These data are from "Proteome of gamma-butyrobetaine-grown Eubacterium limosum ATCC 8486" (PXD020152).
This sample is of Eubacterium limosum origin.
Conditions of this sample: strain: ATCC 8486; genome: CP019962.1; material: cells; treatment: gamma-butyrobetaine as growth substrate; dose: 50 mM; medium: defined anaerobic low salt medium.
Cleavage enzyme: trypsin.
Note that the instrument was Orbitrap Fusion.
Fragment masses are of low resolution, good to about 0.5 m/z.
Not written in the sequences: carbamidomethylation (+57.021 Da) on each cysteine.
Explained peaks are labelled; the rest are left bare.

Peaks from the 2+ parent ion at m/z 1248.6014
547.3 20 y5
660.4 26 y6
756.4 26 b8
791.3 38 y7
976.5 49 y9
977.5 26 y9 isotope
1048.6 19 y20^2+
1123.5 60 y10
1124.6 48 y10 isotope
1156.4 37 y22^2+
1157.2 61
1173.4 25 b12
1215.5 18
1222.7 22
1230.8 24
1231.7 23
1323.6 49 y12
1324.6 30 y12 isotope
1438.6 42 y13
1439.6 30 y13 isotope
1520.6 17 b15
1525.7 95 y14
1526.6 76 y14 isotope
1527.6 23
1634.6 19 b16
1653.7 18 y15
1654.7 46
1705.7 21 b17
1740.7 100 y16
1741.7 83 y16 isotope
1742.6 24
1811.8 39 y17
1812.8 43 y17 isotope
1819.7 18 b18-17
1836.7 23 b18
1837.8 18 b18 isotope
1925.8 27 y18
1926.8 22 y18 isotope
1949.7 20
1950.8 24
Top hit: ALSEGLNASQSDAEFNAMLAESIK 99%
Chemical formula: C105H170N28O40S; Calculated mass: 2495.1850 Da; Error: +1.3 ppm; Intensity explained: 80%; Cleavages seen: 15 of 23; Observed mass: 2495.188 Da